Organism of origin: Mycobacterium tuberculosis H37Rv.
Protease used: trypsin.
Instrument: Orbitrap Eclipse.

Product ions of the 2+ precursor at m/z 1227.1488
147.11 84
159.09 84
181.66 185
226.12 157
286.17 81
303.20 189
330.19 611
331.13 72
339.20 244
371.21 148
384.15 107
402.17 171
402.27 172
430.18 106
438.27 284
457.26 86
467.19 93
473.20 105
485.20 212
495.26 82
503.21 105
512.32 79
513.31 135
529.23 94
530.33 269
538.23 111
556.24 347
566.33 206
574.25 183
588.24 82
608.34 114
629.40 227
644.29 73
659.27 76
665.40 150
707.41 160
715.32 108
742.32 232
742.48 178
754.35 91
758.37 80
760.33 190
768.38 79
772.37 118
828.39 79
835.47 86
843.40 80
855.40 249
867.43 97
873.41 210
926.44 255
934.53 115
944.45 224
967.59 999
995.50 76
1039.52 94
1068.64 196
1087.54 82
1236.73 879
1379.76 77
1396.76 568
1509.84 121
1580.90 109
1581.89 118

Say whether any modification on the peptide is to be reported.
Yes. To be listed: carbamidomethylation on C12.

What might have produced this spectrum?
TAGSGEAWLAIC(+57.02)PATPQLVQVGVK (high, 99%)

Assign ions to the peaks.
147.11 = y1+ | 159.09 = W immonium | 226.12 = int. PQ | 286.17 = y3-NH3+ | 303.20 = y3+ | 331.13 = int. GSGE | 339.20 = int. PQL | 371.21 = int. AWL | 402.27 = y4+ | 430.18 = int. C(+57.02)PAT | 438.27 = int. PQLV | 485.20 = b6-H2O+ | 503.21 = b6+ | 513.31 = y5-NH3+ | 530.33 = y5+ | 556.24 = b7-H2O+ | 566.33 = int. PQLVQ | 574.25 = b7+ | 608.34 = int. PATPQL | 629.40 = y6+ | 665.40 = int. PQLVQV | 742.32 = b8-H2O+ | 742.48 = y7+ | 760.33 = b8+ | 855.40 = b9-H2O+ | 873.41 = b9+ | 926.44 = b10-H2O+ | 944.45 = b10+ | 967.59 = y9+ | 1039.52 = b11-H2O+ | 1068.64 = y10+ | 1236.73 = y12+ | 1396.76 = y13+ | 1509.84 = y14+ | 1580.90 = y15+ | 1581.89 = y15+ isotope

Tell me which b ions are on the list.
b6, b7, b8, b9 and b10.

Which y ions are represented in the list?
y1, y3, y4, y5, y6, y7, y9, y10, y12, y13, y14 and y15.